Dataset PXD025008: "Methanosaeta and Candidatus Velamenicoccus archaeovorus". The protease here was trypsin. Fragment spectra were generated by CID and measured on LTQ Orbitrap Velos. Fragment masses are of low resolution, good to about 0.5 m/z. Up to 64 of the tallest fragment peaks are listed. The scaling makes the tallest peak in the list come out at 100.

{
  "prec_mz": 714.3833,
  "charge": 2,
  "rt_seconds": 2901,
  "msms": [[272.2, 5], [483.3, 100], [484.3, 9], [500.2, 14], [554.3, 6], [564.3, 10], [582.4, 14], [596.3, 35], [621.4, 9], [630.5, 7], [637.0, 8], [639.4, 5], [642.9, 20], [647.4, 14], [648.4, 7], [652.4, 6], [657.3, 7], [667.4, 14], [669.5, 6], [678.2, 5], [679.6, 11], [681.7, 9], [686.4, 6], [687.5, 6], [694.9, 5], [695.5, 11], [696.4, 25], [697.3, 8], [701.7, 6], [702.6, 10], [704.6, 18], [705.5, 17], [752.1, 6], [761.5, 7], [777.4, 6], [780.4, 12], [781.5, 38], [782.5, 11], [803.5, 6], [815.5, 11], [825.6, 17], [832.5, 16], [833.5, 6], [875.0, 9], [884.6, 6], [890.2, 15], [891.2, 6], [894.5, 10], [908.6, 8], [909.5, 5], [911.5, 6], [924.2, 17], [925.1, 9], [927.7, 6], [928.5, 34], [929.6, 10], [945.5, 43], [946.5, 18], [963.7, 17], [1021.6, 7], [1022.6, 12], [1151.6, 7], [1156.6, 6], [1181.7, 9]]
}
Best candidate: YLEQLNALPNPR [99%]
Matched intensity: 51%; Cleavages seen: 8 of 11; Residues the ladder does not order: Y1-L2, P9-N10, P11-R12
Fragment ions:
  272.2 y2
  483.3 y4
  596.3 y5
  667.4 y6
  781.5 y7
  894.5 y8
  1022.6 y9
  1151.6 y10
  647.4 b5
  761.5 b6
  832.5 b7
  945.5 b8
  1156.6 b10
  630.5 b5-NH3
  815.5 b7-NH3
  927.7 b8-H2O
  928.5 b8-NH3
  484.3 y4 iso1
  648.4 b5 iso1
  782.5 y7 iso1
  833.5 b7 iso1
  929.6 b8-NH3 iso1
  946.5 b8 iso1